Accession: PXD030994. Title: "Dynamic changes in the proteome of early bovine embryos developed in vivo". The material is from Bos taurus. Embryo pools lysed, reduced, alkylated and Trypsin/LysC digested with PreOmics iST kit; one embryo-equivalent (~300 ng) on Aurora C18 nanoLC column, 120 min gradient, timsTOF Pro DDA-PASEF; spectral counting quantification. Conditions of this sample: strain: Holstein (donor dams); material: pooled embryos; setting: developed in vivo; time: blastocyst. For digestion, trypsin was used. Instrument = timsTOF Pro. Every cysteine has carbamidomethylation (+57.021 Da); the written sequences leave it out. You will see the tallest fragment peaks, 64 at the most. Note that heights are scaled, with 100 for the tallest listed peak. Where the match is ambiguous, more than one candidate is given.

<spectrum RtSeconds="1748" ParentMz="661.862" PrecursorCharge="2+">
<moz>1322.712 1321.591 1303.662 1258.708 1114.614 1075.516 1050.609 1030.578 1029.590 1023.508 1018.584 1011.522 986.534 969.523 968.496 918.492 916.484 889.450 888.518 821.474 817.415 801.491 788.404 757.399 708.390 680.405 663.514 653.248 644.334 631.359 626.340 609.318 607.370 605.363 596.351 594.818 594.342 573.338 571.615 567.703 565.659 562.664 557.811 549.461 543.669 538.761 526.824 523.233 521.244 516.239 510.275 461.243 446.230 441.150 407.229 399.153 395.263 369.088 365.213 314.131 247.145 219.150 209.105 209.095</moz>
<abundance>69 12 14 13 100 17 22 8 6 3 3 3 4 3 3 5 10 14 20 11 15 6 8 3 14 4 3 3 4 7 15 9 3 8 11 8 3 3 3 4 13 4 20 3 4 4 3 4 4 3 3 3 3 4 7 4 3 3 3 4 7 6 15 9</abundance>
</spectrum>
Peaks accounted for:
407.229  y_3 +LM(+15.99)K
605.363  y_5 +VV
801.491  y_7 +PV
888.518  y_8 +S
1114.614  y_10 +PE
557.811  y_10^2+
626.340  y_11^2+ +H
209.105  b_2 +AH
817.415  b_8
916.484  b_9 +V
1029.590  b_10 +L
1050.609  y_10-CH4SO
594.342  y_11-CH4SO^2+
1322.712  precursor
314.131  internal PES
395.263  internal PVVV
609.318  internal PESPVV
Top candidate: AHPESPVVVLM(+15.99)K
Certainty: 99%
PTMs: oxidation on M11 | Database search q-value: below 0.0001 | Protein: Lactosylceramide 4-alpha-galactosyltransferase (A4GALT, A0AAA9TPT9) | Measured neutral mass: 1321.709 Da | Residues the ladder does not order: P3-E4, P6-V7, M11-K12